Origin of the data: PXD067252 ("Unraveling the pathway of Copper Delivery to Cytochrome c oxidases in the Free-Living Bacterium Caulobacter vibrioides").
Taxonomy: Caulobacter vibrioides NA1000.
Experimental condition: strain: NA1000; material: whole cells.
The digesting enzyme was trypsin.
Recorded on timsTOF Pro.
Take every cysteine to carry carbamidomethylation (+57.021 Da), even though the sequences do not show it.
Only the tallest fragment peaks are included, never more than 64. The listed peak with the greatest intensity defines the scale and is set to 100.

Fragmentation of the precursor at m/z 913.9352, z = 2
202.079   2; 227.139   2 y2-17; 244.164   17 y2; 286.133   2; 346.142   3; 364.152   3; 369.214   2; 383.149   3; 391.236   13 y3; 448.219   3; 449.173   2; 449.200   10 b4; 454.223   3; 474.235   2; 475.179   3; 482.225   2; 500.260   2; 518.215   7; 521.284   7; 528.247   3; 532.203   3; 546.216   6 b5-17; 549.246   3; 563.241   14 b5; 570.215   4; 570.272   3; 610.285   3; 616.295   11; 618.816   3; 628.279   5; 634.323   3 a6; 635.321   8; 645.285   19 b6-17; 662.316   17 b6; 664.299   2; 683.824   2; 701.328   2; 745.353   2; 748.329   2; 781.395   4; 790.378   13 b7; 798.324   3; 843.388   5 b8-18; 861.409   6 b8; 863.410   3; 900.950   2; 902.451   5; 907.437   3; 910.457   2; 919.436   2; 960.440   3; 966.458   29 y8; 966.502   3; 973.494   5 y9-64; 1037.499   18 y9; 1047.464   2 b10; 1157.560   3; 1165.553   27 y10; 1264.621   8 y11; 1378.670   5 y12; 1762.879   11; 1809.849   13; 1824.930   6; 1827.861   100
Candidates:
1. YGLDNVQAGEM[+15.9949]LEFPK	high
Chemical formula: C81H123N19O27S
Monoisotopic mass: 1825.8557 Da
Backbone bonds with an ion: 8 of 15
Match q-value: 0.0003
Source protein: ATP synthase subunit alpha (atpA, B8H5I2)
Location: 42-57
Order taken from the database: Y1-D4, G9-E10, M11-E13, P15-K16